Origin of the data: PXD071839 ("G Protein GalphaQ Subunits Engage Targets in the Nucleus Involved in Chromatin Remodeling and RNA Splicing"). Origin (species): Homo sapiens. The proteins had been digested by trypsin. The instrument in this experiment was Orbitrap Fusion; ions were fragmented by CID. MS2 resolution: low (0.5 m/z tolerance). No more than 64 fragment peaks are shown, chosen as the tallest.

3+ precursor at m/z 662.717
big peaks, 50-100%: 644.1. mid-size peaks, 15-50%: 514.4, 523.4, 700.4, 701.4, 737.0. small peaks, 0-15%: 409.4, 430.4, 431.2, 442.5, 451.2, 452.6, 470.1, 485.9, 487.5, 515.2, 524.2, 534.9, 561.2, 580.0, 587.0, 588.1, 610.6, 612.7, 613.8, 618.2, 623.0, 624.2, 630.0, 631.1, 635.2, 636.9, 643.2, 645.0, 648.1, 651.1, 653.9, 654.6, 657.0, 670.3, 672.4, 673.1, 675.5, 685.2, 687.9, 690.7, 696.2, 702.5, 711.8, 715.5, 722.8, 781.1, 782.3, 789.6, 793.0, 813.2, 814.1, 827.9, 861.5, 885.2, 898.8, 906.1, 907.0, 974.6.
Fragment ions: y4+ 514.4; y6+ +GE 700.4; b5+ 861.5; b6+ +L 974.6; b7++ +A 523.4; b8++ +Q 587.0; b9++ +L 644.1; b11++ +GE 737.0; y5+ or y11++ 643.2; y4+ iso1 515.2
Proposed peptides:
1. [+304.2071]-AVLIC[+57.0215]LAQLGEPELR | 99%
Calculated monoisotopic mass: 1985.1304 Da | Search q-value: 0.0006 | Source protein: Telomere length regulation protein TEL2 homolog (TELO2, Q9Y4R8) | Neutral mass: 1985.129 Da | Stretches of unproven order: A1-C5, G10-E11, P12-R15